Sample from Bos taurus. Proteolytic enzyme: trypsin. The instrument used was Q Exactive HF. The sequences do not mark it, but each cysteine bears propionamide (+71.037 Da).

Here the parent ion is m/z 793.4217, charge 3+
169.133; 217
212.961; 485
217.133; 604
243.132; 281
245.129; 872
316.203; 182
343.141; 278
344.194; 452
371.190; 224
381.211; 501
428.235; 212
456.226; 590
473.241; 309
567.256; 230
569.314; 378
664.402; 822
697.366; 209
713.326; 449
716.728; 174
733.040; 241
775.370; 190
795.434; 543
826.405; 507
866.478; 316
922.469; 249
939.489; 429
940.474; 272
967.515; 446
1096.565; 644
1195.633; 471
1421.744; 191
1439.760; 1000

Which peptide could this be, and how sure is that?
* LEQPMNLIPFVETAMGLLSFK, confident, 99%

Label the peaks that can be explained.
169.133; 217 ?
212.961; 485 ?
217.133; 604 internal-PF-CO
243.132; 281 b2
245.129; 872 internal-PF
316.203; 182 ?
343.141; 278 internal-PMN
344.194; 452 internal-PFV
371.190; 224 b3
381.211; 501 y3
428.235; 212 ?
456.226; 590 internal-PMNL
473.241; 309 internal-PFVE
567.256; 230 ?
569.314; 378 ?
664.402; 822 y6
697.366; 209 ?
713.326; 449 b6
716.728; 174 ?
733.040; 241 ?
775.370; 190 ?
795.434; 543 y7
826.405; 507 b7
866.478; 316 y8
922.469; 249 b8-NH3
939.489; 429 b8
940.474; 272 ?
967.515; 446 y9
1096.565; 644 y10
1195.633; 471 y11
1421.744; 191 y13-H2O
1439.760; 1000 y13

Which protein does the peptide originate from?
Citramalyl-CoA lyase, mitochondrial (CLYBL, A6QL68), residues 161 to 181; the same sequence is also encoded elsewhere (other genes: 1).

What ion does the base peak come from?
Ion: y13. m/z: 1439.760. Corresponds to the last 13 residues (PFVETAMGLLSFK), charge 1+.